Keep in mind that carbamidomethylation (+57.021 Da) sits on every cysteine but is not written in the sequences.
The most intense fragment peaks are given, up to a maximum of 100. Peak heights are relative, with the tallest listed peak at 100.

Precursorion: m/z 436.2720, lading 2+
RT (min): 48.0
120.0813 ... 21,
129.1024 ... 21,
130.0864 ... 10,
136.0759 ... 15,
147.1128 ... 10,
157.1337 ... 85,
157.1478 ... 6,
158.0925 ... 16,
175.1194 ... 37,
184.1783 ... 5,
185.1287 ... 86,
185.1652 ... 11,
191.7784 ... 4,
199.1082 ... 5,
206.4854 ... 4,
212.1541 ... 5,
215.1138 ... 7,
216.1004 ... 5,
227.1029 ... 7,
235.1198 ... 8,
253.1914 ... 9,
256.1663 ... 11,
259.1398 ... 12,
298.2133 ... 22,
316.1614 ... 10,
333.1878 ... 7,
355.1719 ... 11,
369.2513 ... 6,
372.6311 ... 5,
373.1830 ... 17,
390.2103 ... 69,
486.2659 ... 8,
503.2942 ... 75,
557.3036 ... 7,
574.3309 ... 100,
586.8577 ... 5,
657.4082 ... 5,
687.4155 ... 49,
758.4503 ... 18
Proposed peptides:
  LAIAIGGTR (prob. 0.99)
Molecular formula: C38H70N12O11
Calculated monoisotopic mass: 870.5287 Da
Precursor error: +0.9 ppm
Cleavages seen: 7 of 8
Taxon: Proteus mirabilis
Measured neutral mass: 870.529 Da
Order not fixed by the main ion series: G7-T8
Peak labels: 574.3309 y(6); 185.1287 b(2); 157.1337 a(2); 503.2942 y(5); 390.2103 y(4); 687.4155 y(7); 175.1194 y(1); 298.2133 b(3); 758.4503 y(8); 373.1830 y(4)-NH3; 158.0925 y(1)-NH3; 259.1398 y(2)-NH3; 256.1663 int AIA; 316.1614 y(3)-NH3; 486.2659 y(5)-NH3; 333.1878 y(3); 557.3036 y(6)-NH3; 369.2513 b(4); 216.1004 int GGT

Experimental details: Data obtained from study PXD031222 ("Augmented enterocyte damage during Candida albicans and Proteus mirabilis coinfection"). Organisms in this study: Candida albicans and Proteus mirabilis HI4320. Sample conditions: strain: HI4320; medium: KBM cell culture medium; treatment: none (unconditioned medium); time: 5 h. The protease here was trypsin. Instrument | Q Exactive HF.